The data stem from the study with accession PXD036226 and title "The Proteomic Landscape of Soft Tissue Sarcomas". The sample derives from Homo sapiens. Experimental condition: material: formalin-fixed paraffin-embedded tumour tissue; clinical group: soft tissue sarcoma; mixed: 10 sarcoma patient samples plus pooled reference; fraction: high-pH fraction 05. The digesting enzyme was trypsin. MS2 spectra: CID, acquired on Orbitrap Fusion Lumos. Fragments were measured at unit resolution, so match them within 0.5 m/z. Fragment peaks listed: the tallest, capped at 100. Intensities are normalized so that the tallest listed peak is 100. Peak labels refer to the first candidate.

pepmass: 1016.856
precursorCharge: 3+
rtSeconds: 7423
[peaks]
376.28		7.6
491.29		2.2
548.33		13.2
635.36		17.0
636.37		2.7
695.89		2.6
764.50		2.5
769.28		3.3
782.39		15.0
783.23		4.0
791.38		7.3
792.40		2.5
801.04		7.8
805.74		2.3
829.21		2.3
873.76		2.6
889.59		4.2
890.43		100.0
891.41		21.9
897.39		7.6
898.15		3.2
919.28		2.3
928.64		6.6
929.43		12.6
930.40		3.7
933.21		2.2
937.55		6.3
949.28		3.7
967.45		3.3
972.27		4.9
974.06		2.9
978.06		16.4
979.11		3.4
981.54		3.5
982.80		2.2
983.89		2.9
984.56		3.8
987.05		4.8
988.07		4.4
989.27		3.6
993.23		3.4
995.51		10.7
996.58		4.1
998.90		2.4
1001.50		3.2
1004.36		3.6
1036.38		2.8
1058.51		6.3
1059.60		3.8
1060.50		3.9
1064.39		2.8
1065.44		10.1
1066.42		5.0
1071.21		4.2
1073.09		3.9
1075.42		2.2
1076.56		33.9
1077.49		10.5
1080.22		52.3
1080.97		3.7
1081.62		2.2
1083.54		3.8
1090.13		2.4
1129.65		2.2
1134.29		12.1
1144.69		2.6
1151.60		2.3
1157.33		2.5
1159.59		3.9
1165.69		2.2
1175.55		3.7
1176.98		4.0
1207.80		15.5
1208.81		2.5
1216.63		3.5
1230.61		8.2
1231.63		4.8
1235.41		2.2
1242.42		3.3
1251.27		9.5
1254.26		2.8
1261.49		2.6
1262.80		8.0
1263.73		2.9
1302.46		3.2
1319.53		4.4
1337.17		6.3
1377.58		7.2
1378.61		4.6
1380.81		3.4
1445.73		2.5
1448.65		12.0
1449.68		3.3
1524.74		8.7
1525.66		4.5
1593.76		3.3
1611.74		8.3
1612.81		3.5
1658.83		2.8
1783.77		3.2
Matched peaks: y1 = 376.28, y2 = 491.29, y3 = 548.33, y4 = 635.36, y4 isotope = 636.37, y10²⁺ = 695.89, y5 = 782.39, y5 isotope = 783.23, b4 = 791.38, b4 isotope = 792.40, y12²⁺ = 801.04, b5 = 890.43, b5 isotope = 891.41, y6 = 929.43, y6 isotope = 930.40, b15-H2O²⁺ = 978.06, b16²⁺ = 1060.50, y7 = 1076.56, y7 isotope = 1077.49, y17²⁺ = 1080.22, y18²⁺ = 1129.65, b17²⁺ = 1134.29, b8 = 1159.59, y8 = 1175.55, b18²⁺ = 1207.80, b19²⁺ = 1251.27, y9 = 1262.80, y9 isotope = 1263.73, b9 = 1319.53, b10 = 1448.65, b10 isotope = 1449.68, b12 = 1658.83
Peptide candidates: {"[TMT6plex]-M[Oxidation]DWLVPATC[Carbamidomethyl]EPIQSVFFFSGDK[TMT6plex]": "98%"}
Chemical formula: C135[13C]8H212N28[15N]2O39S2 | Theoretical neutral mass: 3047.5178 Da | Matched intensity: 61% | Taxon: Homo sapiens | Precursor neutral mass: 3047.546 Da | Residues whose order the peaks leave open: M1-L4, P6-T8, P11-I12